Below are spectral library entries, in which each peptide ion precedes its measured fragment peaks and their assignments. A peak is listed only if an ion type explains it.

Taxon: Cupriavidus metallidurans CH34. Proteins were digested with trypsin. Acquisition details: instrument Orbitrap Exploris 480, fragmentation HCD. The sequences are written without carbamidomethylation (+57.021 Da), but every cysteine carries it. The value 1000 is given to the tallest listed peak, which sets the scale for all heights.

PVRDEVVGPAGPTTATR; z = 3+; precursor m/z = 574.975
[155.081,321] "GP internal"
[169.097,147] "PA internal"
[175.119,129] "y1+"
[226.118,171] "b4-NH3++"
[283.141,84] "GPAG internal"
[299.153,187] "b5++"
[323.680,138] "y6++"
[343.188,63] "y7-H2O++"
[347.203,88] "y3+"
[348.688,92] "b6++"
[436.235,275] "y9++"
[448.251,178] "y4+"
[468.256,93] "b4+"
[549.299,200] "y5+"
[569.306,81] "prec-NH3+++"
[597.298,474] "b5+"
[646.352,702] "y6+"
[668.370,127] "a6+"
[696.368,672] "b6+"
[703.373,1000] "y7+"
[767.441,330] "a7+"
[774.409,649] "y8+"
[795.437,308] "b7+"
[852.456,888] "b8+"
[871.458,286] "y9+"
[928.483,362] "y10+"
[1077.567,97] "b11+"
Probability: 0.99